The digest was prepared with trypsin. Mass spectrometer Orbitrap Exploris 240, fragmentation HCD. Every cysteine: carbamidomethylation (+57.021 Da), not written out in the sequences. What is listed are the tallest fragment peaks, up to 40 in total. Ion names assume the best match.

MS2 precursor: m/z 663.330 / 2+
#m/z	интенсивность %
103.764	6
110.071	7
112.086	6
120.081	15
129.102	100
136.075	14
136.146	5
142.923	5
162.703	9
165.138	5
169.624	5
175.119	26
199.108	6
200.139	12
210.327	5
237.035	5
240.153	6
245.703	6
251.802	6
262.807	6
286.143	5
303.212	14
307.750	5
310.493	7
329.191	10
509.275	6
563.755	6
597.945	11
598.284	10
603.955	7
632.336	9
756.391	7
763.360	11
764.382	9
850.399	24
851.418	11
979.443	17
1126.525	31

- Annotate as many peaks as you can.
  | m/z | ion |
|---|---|
| 175.119 | y(1) +R |
| 303.212 | y(2) +K |
| 632.336 | y(5) +AEE |
| 850.399 | y(7) +SM |
| 979.443 | y(8) +E |
| 1126.525 | y(9) +F |
| 563.755 | y(9)^2 |
| 200.139 | b(2) +AK |
| 329.191 | b(3)-H2O |
| 112.086 | Imm-R-NH3 |
| 120.081 | Imm-F |

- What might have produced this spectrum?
  AKFESMAEEKR
Assignment confidence: high

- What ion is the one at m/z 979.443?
  The signal at m/z 979.443 is annotated y(8): the last 8 residues (ESMAEEKR), charge 1+.

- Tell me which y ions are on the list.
  y1, y2, y5, y7, y8 and y9.

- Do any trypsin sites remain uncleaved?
  2, namely after K2 and K10.